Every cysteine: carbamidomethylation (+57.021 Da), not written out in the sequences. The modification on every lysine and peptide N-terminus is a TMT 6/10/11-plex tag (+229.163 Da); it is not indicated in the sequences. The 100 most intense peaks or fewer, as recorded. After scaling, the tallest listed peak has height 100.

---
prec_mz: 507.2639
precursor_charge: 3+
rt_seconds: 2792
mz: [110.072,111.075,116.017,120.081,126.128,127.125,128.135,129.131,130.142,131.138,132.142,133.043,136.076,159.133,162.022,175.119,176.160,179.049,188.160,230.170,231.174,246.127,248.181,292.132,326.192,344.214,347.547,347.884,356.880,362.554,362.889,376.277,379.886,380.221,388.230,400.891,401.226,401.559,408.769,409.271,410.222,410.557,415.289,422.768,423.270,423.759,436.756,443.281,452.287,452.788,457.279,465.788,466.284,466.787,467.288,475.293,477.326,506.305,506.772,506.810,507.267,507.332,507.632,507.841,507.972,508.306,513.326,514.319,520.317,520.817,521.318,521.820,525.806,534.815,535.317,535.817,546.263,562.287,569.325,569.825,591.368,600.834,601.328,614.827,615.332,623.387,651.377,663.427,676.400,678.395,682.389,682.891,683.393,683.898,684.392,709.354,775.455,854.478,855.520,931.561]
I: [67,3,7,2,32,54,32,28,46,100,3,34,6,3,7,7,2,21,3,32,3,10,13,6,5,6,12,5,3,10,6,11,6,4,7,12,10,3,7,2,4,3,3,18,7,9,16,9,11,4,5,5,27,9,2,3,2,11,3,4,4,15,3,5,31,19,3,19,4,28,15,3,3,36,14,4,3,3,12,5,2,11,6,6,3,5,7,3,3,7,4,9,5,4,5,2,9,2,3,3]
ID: KQESHCIC (very likely, 95%)
Modifications: only the fixed ones | Share of listed intensity explained: 54% | Bond coverage: 5 of 7 | Protein match: Alpha-2-macroglobulin (A2M, A0ABI7YCN6) | Residues: 832-839 | Precursor neutral mass: 1518.770 Da | Specificity: one end was not made by the enzyme | Order not fixed by the main ion series: K1-E3
Peaks accounted for: 110.072 imm H, 111.075 imm H 13C, 126.128 reporter, 127.125 reporter, 128.135 reporter, 129.131 reporter, 130.142 reporter, 131.138 reporter, 132.142 reporter 13C, 133.043 imm C(cam), 179.049 y1, 230.170 intact tag, 231.174 intact tag 13C, 292.132 y2, 422.768 b3^2+, 423.270 b3^2+ 13C, 457.279 b4-H2O^2+, 466.284 b4^2+, 466.787 b4^2+ 13C, 467.288 b4^2+ 13C2, 507.267 p^3+, 525.806 b5-H2O^2+, 534.815 b5^2+, 535.317 b5^2+ 13C, 535.817 b5^2+ 13C2, 614.827 b6^2+, 615.332 b6^2+ 13C, 931.561 b4

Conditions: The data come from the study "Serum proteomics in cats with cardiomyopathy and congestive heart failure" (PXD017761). Sample species: Felis catus. Sample details: material: serum. Peptides were generated by digestion with trypsin. Tandem mass spectra were obtained on Q Exactive.